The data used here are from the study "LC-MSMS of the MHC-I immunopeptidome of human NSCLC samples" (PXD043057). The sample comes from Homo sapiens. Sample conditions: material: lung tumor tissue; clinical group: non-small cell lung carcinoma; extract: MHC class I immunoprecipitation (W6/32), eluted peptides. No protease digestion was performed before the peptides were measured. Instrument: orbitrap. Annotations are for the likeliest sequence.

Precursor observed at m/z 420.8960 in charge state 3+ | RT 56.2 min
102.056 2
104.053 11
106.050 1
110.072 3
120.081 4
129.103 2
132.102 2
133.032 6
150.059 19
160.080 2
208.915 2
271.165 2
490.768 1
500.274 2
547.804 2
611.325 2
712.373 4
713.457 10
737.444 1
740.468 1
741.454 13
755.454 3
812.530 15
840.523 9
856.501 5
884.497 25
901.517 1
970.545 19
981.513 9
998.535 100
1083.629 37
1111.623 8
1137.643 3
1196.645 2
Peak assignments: 150.059 (y1) | 271.165 (b4^2) | 755.454 (b6) | 884.497 (b7) | 998.535 (b8) | 1111.623 (b9) | 737.444 (b6-H2O) | 981.513 (b8-NH3) | 490.768 (b8-H2O^2) | 547.804 (b9-NH3^2) | 856.501 (a7) | 970.545 (a8) | 1083.629 (a9) | 102.056 (imm. E) | 104.053 (imm. M)
Candidate: RVREITENLM
Estimated confidence: 0.99
Modified residues: none
Chemical formula: C52H93N17O17S
Monoisotopic mass: 1259.6656 Da
Explained intensity: 74%
Cleavages seen: 5 of 9
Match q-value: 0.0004
Protein: Plastin-2 (LCP1, P13796)
Protein positions: 49-58
Residues whose order the peaks leave open: R1-E4, I5-T6